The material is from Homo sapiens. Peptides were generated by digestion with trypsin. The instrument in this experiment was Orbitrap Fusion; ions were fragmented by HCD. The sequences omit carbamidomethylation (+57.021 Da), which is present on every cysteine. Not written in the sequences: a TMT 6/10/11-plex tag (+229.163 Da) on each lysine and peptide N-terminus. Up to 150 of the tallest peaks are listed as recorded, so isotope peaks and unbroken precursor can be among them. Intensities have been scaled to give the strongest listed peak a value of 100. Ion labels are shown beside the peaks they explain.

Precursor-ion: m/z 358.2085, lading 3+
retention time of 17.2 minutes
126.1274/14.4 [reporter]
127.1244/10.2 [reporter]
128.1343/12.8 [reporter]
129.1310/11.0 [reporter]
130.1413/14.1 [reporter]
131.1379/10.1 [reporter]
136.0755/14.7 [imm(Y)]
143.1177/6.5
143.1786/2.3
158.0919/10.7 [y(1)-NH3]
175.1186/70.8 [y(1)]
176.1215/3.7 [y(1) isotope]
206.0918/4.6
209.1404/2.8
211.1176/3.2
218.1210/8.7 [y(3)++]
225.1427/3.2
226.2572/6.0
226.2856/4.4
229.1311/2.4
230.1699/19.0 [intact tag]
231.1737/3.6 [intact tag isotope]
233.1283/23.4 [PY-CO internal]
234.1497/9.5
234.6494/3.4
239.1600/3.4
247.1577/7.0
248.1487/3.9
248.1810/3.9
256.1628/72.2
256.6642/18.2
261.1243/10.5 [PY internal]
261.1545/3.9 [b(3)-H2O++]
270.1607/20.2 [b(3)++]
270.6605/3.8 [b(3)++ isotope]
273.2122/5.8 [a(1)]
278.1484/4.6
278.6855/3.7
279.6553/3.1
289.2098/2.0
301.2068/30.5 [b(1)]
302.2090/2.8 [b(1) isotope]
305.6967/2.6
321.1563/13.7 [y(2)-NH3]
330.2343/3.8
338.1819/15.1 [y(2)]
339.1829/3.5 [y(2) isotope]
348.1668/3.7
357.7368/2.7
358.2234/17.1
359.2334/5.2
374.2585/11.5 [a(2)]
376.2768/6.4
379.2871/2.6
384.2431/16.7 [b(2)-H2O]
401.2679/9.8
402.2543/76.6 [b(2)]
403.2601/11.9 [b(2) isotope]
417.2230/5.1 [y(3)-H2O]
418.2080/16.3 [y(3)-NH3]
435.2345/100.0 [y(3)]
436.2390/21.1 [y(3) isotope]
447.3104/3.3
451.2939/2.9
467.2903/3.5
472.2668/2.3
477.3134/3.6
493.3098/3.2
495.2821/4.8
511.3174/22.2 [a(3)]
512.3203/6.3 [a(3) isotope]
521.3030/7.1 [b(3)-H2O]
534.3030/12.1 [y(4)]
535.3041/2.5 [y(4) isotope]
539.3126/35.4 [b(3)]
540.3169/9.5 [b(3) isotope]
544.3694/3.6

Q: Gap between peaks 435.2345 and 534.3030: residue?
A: The observed gap, 99.0685, agrees with the residue mass of valine (V), 99.0684.

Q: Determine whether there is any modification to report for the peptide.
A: None.

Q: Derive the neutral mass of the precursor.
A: Multiplying (m/z − 1.00728) by 3 gives a neutral mass of 1071.604 Da.

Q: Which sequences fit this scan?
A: ATHVPYR
How sure: very high

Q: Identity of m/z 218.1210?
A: The peak at m/z 218.1210 is the ion y(3)++, which here means the last 3 residues (PYR), charge 2+.

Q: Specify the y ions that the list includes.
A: y1, y2, y3 and y4.

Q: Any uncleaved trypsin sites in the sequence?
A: No missed sites.